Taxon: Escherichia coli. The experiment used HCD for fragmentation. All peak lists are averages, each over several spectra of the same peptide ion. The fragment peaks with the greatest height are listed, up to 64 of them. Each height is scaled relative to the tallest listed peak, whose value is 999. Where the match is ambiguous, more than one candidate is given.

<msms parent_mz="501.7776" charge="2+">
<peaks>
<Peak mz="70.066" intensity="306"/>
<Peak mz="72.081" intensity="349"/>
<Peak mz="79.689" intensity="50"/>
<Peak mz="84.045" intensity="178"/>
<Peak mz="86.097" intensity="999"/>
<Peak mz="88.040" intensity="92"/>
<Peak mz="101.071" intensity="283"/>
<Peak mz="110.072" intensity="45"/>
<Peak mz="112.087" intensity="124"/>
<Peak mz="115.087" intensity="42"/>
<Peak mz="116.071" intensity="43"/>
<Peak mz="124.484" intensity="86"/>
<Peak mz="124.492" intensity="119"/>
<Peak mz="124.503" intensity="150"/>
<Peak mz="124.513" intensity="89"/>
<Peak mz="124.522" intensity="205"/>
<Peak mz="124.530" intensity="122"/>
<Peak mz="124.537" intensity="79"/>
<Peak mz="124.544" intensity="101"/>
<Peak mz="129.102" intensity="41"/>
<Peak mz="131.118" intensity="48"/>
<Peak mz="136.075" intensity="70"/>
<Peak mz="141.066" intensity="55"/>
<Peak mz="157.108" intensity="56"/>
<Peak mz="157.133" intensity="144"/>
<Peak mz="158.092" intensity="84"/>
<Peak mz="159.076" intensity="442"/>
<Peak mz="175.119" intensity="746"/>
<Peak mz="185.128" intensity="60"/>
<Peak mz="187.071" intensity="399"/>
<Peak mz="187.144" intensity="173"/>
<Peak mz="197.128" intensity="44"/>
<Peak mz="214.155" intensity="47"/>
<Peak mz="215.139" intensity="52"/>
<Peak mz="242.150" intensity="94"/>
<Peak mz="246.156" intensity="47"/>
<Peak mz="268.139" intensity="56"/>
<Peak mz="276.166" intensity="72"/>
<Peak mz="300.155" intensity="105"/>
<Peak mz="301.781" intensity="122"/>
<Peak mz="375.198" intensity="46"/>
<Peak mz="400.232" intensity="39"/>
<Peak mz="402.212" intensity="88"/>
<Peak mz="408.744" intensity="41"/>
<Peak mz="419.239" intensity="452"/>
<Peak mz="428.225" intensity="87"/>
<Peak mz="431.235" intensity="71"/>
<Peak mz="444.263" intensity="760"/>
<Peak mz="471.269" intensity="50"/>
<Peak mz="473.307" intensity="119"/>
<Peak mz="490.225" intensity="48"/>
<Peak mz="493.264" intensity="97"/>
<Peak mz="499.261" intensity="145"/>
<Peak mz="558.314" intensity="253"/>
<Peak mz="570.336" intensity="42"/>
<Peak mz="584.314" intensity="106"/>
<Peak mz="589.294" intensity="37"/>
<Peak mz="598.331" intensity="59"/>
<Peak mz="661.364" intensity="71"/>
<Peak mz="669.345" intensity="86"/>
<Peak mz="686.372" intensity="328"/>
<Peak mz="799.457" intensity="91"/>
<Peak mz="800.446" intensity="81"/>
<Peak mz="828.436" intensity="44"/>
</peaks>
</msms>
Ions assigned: y(1) +R = 175.119, y(3) +PF = 419.239, y(6)^2 +LQR = 408.744, y(7)^2 +A = 444.263, b(2) +DA = 187.071, b(3) +L = 300.155, b(5) +QR = 584.314, b(7) +PF = 828.436, y(1)-H2O = 157.108, y(1)-NH3 = 158.092, y(3)-NH3 = 402.212, y(4)-NH3 = 558.314, y(5)-NH3 = 686.372, y(6)-NH3 = 799.457, y(6)-NH3^2 = 400.232, a(1) = 88.040, a(2) = 159.076, a(7) = 800.446, parent-NH3^2 = 493.264, internal-AL-CO = 157.133, internal-AL = 185.128, internal-LQ-CO = 214.155, internal-LQ = 242.150, immonium P = 70.066, immonium Q-NH3 = 84.045, immonium L/I = 86.097, immonium Q = 101.071, immonium R-NH3 = 112.087
Possible identities: {"DALQRPFR": "99%"}
Modifications: none | Monoisotopic mass: 1001.5407 Da | Intensity explained: 68% | From protein: Ferric citrate uptake sigma factor regulator FecR (fecR, P23485) | Location: 162-169 | Protein's organism: Escherichia coli